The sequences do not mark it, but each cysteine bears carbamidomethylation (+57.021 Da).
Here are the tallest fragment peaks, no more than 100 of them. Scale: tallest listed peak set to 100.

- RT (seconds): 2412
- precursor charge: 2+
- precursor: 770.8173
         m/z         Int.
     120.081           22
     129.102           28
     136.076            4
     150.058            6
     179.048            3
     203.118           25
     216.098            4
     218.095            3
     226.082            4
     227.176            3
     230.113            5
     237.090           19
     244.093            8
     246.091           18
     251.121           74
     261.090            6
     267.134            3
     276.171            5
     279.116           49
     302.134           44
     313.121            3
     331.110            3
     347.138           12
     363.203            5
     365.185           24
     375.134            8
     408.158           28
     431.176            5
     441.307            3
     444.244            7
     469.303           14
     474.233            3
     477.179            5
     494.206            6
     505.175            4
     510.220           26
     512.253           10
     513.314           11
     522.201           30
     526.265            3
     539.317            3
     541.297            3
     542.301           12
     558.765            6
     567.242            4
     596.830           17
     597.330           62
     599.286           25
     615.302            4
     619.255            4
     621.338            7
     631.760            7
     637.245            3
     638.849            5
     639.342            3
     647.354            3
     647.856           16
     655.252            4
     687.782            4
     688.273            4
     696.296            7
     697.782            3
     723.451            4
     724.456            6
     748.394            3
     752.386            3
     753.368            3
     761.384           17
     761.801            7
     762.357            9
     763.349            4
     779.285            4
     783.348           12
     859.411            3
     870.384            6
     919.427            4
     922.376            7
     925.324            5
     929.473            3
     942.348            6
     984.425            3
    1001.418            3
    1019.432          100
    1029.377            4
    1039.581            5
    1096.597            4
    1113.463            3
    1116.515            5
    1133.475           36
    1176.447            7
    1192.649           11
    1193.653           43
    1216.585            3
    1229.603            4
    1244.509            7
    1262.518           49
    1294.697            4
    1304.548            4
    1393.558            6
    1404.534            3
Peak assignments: {"y1": 150.058, "y2": 237.090, "y3": 365.185, "y4": 512.253, "y5": 599.286, "y7": 922.376, "y8": 1019.432, "y8(2+)": 510.220, "y9": 1133.475, "y9(2+)": 567.242, "y10": 1262.518, "y10(2+)": 631.760, "y11": 1393.558, "b2": 279.116, "b3": 408.158, "b4": 522.201, "b5": 619.255, "b6": 779.285, "b7": 942.348, "b8": 1029.377, "b9": 1176.447, "b10": 1304.548, "b11(2+)": 696.296, "y8-H2O": 1001.418, "y10-H2O": 1244.509, "y11-H2O(2+)": 688.273, "b4-NH3": 505.175, "b7-NH3": 925.324, "b11-NH3(2+)": 687.782, "a2": 251.121, "a4": 494.206, "int(EN-CO)": 216.098, "int(EN-H2O)": 226.082, "int(EN)": 244.093, "int(ME)": 261.090, "int(FK)": 276.171, "int(SFK)": 363.203, "int(MEN)": 375.134, "int(YSFK)": 526.265, "int(PCYSF)": 655.252, "int(PCYSFK)": 783.348, "immonium F": 120.081, "immonium Y": 136.076}
Peptide matches:
- FMENPCYSFKSM - 0.99
Mods: only the fixed ones | Chemical formula: C68H97N15O20S3 | Theoretical neutral mass: 1539.6196 Da | Mass error: +0.3 ppm | Bond coverage: 11 of 11 | Order not fixed by the main ion series: none

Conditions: Fragmented using HCD. No biological sample was used; the peptides were synthesised.